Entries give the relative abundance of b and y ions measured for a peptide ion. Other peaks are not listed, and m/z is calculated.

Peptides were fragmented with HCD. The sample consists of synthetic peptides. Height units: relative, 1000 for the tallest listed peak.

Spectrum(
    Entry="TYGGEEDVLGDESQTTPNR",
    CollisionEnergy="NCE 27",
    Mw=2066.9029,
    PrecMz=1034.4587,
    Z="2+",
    ms2=[(175.119, 46, "y1+"), (265.118, 64, "b2+"), (289.162, 20, "y2+"), (322.140, 31, "b3+"), (379.161, 31, "b4+"), (386.215, 688, "y3+"), (487.262, 235, "y4+"), (508.204, 81, "b5+"), (588.310, 154, "y5+"), (637.246, 53, "b6+"), (716.369, 66, "y6+"), (752.273, 146, "b7+"), (803.401, 164, "y7+"), (851.342, 160, "b8+"), (902.403, 80, "y17++"), (932.443, 154, "y8+"), (964.426, 106, "b9+"), (983.935, 24, "y18++"), (1021.447, 22, "b10+"), (1047.470, 151, "y9+"), (1104.492, 1000, "y10+"), (1136.474, 26, "b11+"), (1217.576, 665, "y11+"), (1265.517, 21, "b12+"), (1316.644, 130, "y12+"), (1431.671, 141, "y13+"), (1480.607, 19, "b14+"), (1560.714, 106, "y14+"), (1581.655, 20, "b15+"), (1682.703, 21, "b16+"), (1689.756, 15, "y15+"), (1746.778, 14, "y16+"), (1803.799, 50, "y17+")]
)

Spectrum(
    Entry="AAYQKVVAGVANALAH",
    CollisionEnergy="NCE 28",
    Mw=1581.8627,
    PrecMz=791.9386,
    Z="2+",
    ms2=[(143.081, 20, "b2+"), (156.077, 1000, "y1+"), (227.114, 584, "y2+"), (306.145, 208, "b3+"), (340.198, 170, "y3+"), (411.235, 100, "y4+"), (434.203, 344, "b4+"), (494.285, 47, "b10++"), (525.278, 125, "y5+"), (529.803, 48, "b11++"), (562.298, 203, "b5+"), (575.341, 177, "y12++"), (586.825, 115, "b12++"), (596.315, 272, "y6+"), (622.343, 321, "b13++"), (639.370, 124, "y13++"), (661.367, 717, "b6+"), (678.885, 31, "b14++"), (695.383, 79, "y7+"), (714.404, 17, "b15++"), (720.902, 196, "y14++"), (752.405, 593, "y8+"), (756.420, 38, "y15++"), (760.435, 431, "b7+"), (823.442, 631, "y9+"), (831.472, 300, "b8+"), (888.494, 60, "b9+"), (922.510, 749, "y10+"), (987.562, 143, "b10+"), (1021.579, 569, "y11+"), (1058.599, 66, "b11+"), (1149.674, 237, "y12+"), (1172.642, 30, "b12+"), (1243.679, 68, "b13+"), (1277.732, 33, "y13+"), (1356.763, 101, "b14+"), (1427.801, 157, "b15+")]
)

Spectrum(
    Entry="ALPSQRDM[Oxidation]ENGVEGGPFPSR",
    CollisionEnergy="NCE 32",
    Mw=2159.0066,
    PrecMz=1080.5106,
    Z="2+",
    ms2=[(175.119, 204, "y1+"), (359.204, 317, "y3+"), (603.325, 113, "y5+"), (653.373, 123, "b6+"), (660.346, 189, "y6+"), (717.368, 1000, "y7+"), (768.400, 562, "b7+"), (846.410, 116, "y8+"), (896.408, 87, "y16++"), (988.450, 243, "y18++"), (1002.500, 160, "y10+"), (1044.478, 130, "b9+"), (1116.543, 362, "y11+"), (1245.586, 108, "y12+"), (1392.621, 134, "y13+"), (1443.653, 398, "b13+")]
)

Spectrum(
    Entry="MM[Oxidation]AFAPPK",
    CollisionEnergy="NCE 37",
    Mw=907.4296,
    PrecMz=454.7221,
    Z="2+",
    ms2=[(147.113, 192, "y1+"), (244.166, 389, "y2+"), (279.083, 121, "b2+"), (280.166, 23, "y5++"), (341.218, 1000, "y3+"), (350.120, 87, "b3+"), (412.255, 130, "y4+"), (497.189, 26, "b4+"), (568.226, 33, "b5+"), (630.361, 106, "y6+"), (777.396, 19, "y7+")]
)

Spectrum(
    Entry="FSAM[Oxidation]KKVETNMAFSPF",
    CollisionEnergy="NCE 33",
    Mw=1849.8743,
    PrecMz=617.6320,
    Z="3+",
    ms2=[(166.086, 396, "y1+"), (235.108, 79, "b2+"), (263.139, 1000, "y2+"), (306.145, 42, "b3+"), (350.171, 57, "y3+"), (453.180, 16, "b4+"), (576.790, 55, "b10++"), (642.310, 52, "b11++"), (677.828, 92, "b12++"), (709.370, 24, "b6+"), (751.363, 45, "b13++"), (794.879, 42, "b14++"), (937.481, 31, "b8+")]
)

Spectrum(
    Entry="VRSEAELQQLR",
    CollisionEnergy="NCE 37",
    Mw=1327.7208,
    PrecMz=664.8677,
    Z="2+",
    ms2=[(175.119, 676, "y1+"), (256.177, 219, "b2+"), (288.203, 89, "y2+"), (336.669, 33, "b6++"), (343.209, 46, "b3+"), (393.211, 83, "b7++"), (416.262, 120, "y3+"), (457.241, 50, "b8++"), (472.251, 205, "b4+"), (521.270, 27, "b9++"), (543.289, 80, "b5+"), (544.320, 149, "y4+"), (615.333, 133, "y10++"), (657.404, 424, "y5+"), (672.331, 774, "b6+"), (785.415, 330, "b7+"), (786.447, 310, "y6+"), (857.484, 427, "y7+"), (913.474, 419, "b8+"), (986.527, 227, "y8+"), (1041.532, 272, "b9+"), (1073.559, 1000, "y9+"), (1154.616, 86, "b10+")]
)

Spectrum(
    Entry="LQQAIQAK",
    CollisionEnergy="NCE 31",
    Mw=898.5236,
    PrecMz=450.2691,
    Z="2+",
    ms2=[(147.113, 223, "y1+"), (218.150, 477, "y2+"), (242.150, 1000, "b2+"), (346.208, 599, "y3+"), (370.208, 117, "b3+"), (393.727, 58, "y7++"), (441.246, 255, "b4+"), (459.293, 312, "y4+"), (530.330, 631, "y5+"), (658.388, 772, "y6+"), (786.447, 66, "y7+")]
)

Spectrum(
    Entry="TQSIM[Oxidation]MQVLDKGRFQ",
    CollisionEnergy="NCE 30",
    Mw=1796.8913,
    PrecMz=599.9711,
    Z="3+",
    ms2=[(147.076, 213, "y1+"), (230.114, 639, "b2+"), (294.145, 33, "y2+"), (317.146, 105, "b3+"), (318.185, 53, "y5++"), (375.698, 12, "y6++"), (432.240, 75, "y7++"), (481.775, 37, "y8++"), (507.267, 186, "y4+"), (545.804, 58, "y9++"), (577.265, 26, "b5+"), (611.324, 213, "y10++"), (635.362, 232, "y5+"), (684.842, 389, "y11++"), (741.384, 207, "y12++"), (750.389, 240, "y6+"), (784.900, 1000, "y13++"), (848.929, 31, "y14++"), (863.473, 213, "y7+"), (962.542, 108, "y8+"), (1090.600, 58, "y9+"), (1221.641, 45, "y10+")]
)

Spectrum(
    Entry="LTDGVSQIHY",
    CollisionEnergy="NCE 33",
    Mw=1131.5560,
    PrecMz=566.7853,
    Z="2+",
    ms2=[(182.081, 36, "y1+"), (215.139, 395, "b2+"), (319.140, 971, "y2+"), (330.166, 29, "b3+"), (387.187, 68, "b4+"), (432.224, 251, "y3+"), (486.256, 35, "b5+"), (560.283, 85, "y4+"), (647.315, 774, "y5+"), (701.346, 55, "b7+"), (746.383, 130, "y6+"), (803.405, 517, "y7+"), (918.432, 1000, "y8+"), (1019.479, 383, "y9+")]
)

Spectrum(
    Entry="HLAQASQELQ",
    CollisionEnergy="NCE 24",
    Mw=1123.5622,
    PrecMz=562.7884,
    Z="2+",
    ms2=[(147.076, 832, "y1+"), (251.150, 31, "b2+"), (260.160, 308, "y2+"), (304.661, 21, "b6++"), (322.187, 20, "b3+"), (368.690, 58, "b7++"), (389.203, 42, "y3+"), (433.212, 467, "b8++"), (450.246, 66, "b4+"), (489.754, 116, "b9++"), (517.262, 31, "y4+"), (521.283, 132, "b5+"), (604.294, 30, "y5+"), (608.315, 104, "b6+"), (675.331, 20, "y6+"), (736.374, 166, "b7+"), (803.389, 8, "y7+"), (865.416, 942, "b8+"), (978.500, 1000, "b9+")]
)

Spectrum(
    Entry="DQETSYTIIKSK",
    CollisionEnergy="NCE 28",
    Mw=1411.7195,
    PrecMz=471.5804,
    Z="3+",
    ms2=[(147.113, 91, "y1+"), (181.624, 4, "y3++"), (234.145, 341, "y2+"), (238.166, 80, "y4++"), (244.093, 941, "b2+"), (294.708, 152, "y5++"), (345.231, 225, "y6++"), (362.240, 444, "y3+"), (373.135, 152, "b3+"), (426.763, 370, "y7++"), (470.279, 550, "y8++"), (474.183, 61, "b4+"), (475.324, 1000, "y4+"), (520.803, 985, "y9++"), (561.215, 32, "b5+"), (585.324, 882, "y10++"), (588.408, 684, "y5+"), (689.456, 755, "y6+"), (724.278, 18, "b6+"), (825.326, 26, "b7+"), (852.519, 253, "y7+"), (939.551, 269, "y8+"), (1040.599, 20, "y9+")]
)